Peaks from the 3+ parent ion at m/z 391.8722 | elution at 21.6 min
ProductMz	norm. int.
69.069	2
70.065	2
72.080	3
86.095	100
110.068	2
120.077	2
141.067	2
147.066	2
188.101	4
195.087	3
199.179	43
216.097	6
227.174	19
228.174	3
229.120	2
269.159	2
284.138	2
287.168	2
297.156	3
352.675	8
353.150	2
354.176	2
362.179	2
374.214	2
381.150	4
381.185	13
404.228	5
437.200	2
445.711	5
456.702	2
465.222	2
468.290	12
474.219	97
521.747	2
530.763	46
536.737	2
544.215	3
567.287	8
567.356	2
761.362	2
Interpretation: ILGEGHYGTAR [confident, 99%]
PTMs: none
Chemical formula: C51H80N16O16
Calculated monoisotopic mass: 1172.5938 Da
Precursor error: +0.8 ppm
Share of listed intensity explained: 84%
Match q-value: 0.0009
Protein: ATP synthase subunit beta (L484_025862, W9R2H6)
Location: 438-448
Neutral mass: 1172.595 Da
Specificity: one end was not made by the enzyme
Order not shown by the fragments: G8-R11
Fragment annotation: 86.095 [imm. L/I], 474.219 [y(9)^2+], 530.763 [y(10)^2+], 199.179 [a(2)], 227.174 [b(2)], 381.185 [y(7)^2+], 567.287 [y(5)], 352.675 [y(6)^2+], 404.228 [y(4)], 445.711 [y(8)^2+], 381.150 [internal GEGH], 195.087 [internal GH], 465.222 [y(9)-18^2+], 354.176 [y(10)^3+], 437.200 [y(8)-17^2+], 761.362 [y(7)], 521.747 [y(10)-18^2+]

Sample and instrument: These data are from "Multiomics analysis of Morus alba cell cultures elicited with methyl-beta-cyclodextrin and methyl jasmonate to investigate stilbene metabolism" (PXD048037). The origin of the sample is Morus alba. Experimental condition: material: suspension culture cells; extract: total protein, phenol extraction, tryptic digest. Digestion of the proteins employed trypsin. Spectra were recorded on 6550 iFunnel Q-TOF LC/MS using CID fragmentation.